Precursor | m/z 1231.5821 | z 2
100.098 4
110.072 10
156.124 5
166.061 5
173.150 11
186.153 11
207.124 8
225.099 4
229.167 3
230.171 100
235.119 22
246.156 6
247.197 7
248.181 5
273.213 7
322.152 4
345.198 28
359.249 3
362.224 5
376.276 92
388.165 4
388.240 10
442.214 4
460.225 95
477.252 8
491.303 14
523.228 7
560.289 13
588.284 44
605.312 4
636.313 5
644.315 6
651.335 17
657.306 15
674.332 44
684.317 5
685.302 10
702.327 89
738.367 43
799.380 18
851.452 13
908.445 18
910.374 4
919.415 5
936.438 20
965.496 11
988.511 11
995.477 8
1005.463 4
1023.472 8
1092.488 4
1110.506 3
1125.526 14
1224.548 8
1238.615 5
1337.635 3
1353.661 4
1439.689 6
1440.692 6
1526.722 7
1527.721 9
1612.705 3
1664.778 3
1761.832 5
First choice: [TMT6plex]-DDQNPHSSNIC[Carbamidomethyl]NISC[Carbamidomethyl]DK[TMT6plex]
ID confidence: 99%
Intensity explained: 85% | Backbone bonds with an ion: 16 of 16 | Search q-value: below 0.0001 | Protein match: Alpha-lactalbumin (LALBA, P00711) | Position in protein: 82-98 | Neutral mass: 2461.150 Da
Fragment matches: 376.28 is y_1 +K[TMT6plex]; 491.30 is y_2 +D; 651.34 is y_3 +C[Carbamidomethyl]; 738.37 is y_4 +S; 851.45 is y_5 +I; 965.50 is y_6 +N; 1125.53 is y_7 +C[Carbamidomethyl]; 1238.62 is y_8 +I; 1439.69 is y_10 +SN; 1526.72 is y_11 +S; 345.20 is b_1 +[TMT6plex]-D; 460.23 is b_2 +D; 588.28 is b_3 +Q; 702.33 is b_4 +N; 799.38 is b_5 +P; 936.44 is b_6 +H; 1023.47 is b_7 +S; 1110.51 is b_8 +S; 1224.55 is b_9 +N; 1337.64 is b_10 +I; 359.25 is y_1-NH3; 442.21 is b_2-H2O; 684.32 is b_4-H2O; 685.30 is b_4-NH3; 919.42 is b_6-NH3; 1005.46 is b_7-H2O; 1092.49 is b_8-H2O; 560.29 is a_3; 674.33 is a_4; 908.45 is a_6; 995.48 is a_7; 207.12 is int(PH-CO); 225.10 is int(HS); 235.12 is int(PH); 322.15 is int(PHS); 388.17 is int(NIC[Carbamidomethyl]); 523.23 is int(PHSSN); 636.31 is int(PHSSNI); 110.07 is immonium H; 230.17 is whole tag; 1440.69 is y_10 13C; 1527.72 is y_11 13C

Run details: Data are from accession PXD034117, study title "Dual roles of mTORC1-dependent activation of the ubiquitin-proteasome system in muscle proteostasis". Sample species: Mus musculus. Experimental condition: material: skeletal muscle. The proteins underwent trypsin digestion. Data were collected on Q Exactive HF.